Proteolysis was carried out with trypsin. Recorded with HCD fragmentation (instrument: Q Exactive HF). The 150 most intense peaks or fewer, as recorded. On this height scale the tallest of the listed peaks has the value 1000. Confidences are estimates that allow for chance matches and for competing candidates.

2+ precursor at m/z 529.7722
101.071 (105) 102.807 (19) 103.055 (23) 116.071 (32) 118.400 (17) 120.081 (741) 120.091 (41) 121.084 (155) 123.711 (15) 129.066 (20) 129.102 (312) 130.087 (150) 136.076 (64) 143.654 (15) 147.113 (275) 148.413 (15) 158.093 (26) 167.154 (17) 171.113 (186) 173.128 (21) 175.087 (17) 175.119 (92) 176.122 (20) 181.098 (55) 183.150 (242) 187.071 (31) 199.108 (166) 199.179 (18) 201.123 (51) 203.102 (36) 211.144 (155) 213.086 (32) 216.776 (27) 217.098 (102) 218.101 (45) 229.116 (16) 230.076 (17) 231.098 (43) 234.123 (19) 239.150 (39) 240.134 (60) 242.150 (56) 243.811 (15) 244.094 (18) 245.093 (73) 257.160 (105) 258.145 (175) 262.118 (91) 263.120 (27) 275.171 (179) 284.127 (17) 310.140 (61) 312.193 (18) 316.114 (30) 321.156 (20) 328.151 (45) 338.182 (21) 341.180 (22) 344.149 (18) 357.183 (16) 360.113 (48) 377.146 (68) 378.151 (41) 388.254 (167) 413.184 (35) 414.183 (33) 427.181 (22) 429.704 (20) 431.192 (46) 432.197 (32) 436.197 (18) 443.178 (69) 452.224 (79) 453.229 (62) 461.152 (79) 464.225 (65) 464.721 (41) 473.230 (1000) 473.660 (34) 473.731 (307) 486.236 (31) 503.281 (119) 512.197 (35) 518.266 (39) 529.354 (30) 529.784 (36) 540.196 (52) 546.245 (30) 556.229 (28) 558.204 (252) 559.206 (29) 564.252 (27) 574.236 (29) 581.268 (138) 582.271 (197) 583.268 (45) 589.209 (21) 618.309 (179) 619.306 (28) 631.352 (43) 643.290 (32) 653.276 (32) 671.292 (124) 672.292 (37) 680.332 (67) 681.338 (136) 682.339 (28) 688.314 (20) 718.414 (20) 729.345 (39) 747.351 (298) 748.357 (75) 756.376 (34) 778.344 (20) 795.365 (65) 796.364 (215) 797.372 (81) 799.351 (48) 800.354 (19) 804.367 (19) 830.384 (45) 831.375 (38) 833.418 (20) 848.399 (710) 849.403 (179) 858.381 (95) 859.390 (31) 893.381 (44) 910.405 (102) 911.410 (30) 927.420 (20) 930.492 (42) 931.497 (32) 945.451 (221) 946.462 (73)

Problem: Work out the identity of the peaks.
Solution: y1 at 147.113 | y2 at 275.171 | y3 at 388.254 | y4 at 503.281 | y5 at 618.309 | y6 at 747.351 | y7 at 848.399 | y8 at 945.451 | y8^2+ at 473.230 | b2 at 211.144 | b3 at 312.193 | b6 at 671.292 | y1-H2O at 129.102 | y1-NH3 at 130.087 | y2-H2O at 257.160 | y2-NH3 at 258.145 | y6-H2O at 729.345 | y7-H2O at 830.384 | y7-NH3 at 831.375 | y8-H2O^2+ at 464.225 | y8-NH3^2+ at 464.721 | b6-H2O at 653.276 | a2 at 183.150 | a6 at 643.290 | internal-PT-CO at 171.113 | internal-PT-H2O at 181.098 | internal-PT at 199.108 | internal-DI-CO at 201.123 | internal-TE-CO at 203.102 | internal-TE-H2O at 213.086 | internal-DI at 229.116 | internal-TE at 231.098 | internal-IQ at 242.150 | internal-PTE-H2O at 310.140 | internal-PTE at 328.151 | internal-PTED at 443.178 | internal-TEDD at 461.152 | internal-PTEDD at 558.204 | imm(Q) at 101.071 | y8^2+ M+1 at 473.731 | internal-PTEDD M+1 at 559.206 | b6 M+1 at 672.292 | y6 M+1 at 748.357 | y7 M+1 at 849.403 | y8 M+1 at 946.462

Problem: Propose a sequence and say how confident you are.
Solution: LPTEDDIQK
ID confidence: secure, 99%

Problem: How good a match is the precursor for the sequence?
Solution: The m/z should be 529.7719 in theory, so the error is +0.7 ppm.